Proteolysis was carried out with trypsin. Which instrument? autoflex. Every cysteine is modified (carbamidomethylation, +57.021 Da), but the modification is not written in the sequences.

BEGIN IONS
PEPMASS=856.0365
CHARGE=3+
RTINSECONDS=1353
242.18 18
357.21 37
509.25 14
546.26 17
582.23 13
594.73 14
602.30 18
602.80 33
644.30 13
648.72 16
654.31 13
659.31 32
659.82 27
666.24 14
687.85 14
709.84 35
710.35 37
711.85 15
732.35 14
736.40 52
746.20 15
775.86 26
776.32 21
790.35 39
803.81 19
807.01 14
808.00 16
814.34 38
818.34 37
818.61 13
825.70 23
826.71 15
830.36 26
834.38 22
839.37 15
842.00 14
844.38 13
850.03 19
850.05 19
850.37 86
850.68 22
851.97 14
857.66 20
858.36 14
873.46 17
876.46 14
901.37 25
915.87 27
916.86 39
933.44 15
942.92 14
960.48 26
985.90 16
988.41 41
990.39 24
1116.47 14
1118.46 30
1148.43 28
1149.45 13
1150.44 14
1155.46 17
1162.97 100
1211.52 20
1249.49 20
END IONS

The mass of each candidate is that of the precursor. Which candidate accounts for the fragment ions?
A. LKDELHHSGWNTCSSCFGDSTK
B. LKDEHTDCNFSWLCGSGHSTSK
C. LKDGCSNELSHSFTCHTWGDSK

Answer: A
The b and y ions that match come to 19 for A, 5 for B and 4 for C.

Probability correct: 99%
Ions assigned:
242.18  b2
357.21  b3
509.25  b9^2
602.30  b10^2
654.31  y6
659.31  b11^2
709.84  b12^2
710.35  b12^2 M+1
736.40  b6
803.81  y14^2
814.34  y7
818.34  y21^3
850.03  precursor-H2O^3
850.37  precursor-NH3^3
873.46  b7
901.37  y8
915.87  y16^2
960.48  b8
988.41  y9
1116.47  b19^2
1148.43  y10
1162.97  y20^2
1249.49  y11